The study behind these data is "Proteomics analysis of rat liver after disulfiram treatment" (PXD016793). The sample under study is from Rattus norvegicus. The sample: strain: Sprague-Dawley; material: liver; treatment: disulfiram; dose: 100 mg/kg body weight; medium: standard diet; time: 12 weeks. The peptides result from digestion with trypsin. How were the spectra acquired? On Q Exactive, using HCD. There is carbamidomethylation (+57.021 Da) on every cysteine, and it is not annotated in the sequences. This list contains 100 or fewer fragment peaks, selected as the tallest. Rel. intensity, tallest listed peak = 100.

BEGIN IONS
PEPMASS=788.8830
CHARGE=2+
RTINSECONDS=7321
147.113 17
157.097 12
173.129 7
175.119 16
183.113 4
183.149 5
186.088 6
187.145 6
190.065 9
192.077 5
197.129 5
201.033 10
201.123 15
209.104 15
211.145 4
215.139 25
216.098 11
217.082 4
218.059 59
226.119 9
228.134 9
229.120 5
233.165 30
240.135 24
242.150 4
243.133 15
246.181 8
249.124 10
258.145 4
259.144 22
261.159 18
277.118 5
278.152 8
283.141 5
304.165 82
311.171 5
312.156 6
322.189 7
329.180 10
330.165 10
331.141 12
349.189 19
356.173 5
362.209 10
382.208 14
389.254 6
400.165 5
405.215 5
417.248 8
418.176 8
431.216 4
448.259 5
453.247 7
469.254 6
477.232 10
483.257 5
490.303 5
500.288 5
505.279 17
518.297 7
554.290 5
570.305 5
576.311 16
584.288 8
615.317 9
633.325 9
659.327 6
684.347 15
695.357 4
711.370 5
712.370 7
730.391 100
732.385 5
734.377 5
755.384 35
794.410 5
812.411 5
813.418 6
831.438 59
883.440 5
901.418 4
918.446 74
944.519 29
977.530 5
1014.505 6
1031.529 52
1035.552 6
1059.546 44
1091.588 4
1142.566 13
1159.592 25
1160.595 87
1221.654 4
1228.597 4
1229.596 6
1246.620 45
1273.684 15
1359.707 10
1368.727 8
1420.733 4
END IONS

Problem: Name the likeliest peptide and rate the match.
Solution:
#1 GCLSQLYANTFFR	high

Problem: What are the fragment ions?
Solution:
175.12 y1
190.07 a2
218.06 b2
311.17 internal LSQ-H2O
322.19 y2
329.18 internal LSQ
331.14 b3
400.17 b4-H2O
405.22 internal QLY
418.18 b4
469.25 y3
570.31 y4
659.33 b6
684.35 y5
755.38 y6
901.42 y7-NH3
918.45 y7
1014.51 y8-NH3
1031.53 y8
1142.57 y9-NH3
1159.59 y9
1228.60 y10-H2O
1229.60 y10-NH3
1246.62 y10
1359.71 y11

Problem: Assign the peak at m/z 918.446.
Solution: m/z 918.446 is y7: the last 7 residues (YANTFFR), charge 1+.

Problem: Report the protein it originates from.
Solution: Plasma kallikrein (Klkb1, P14272), residues 20 to 32.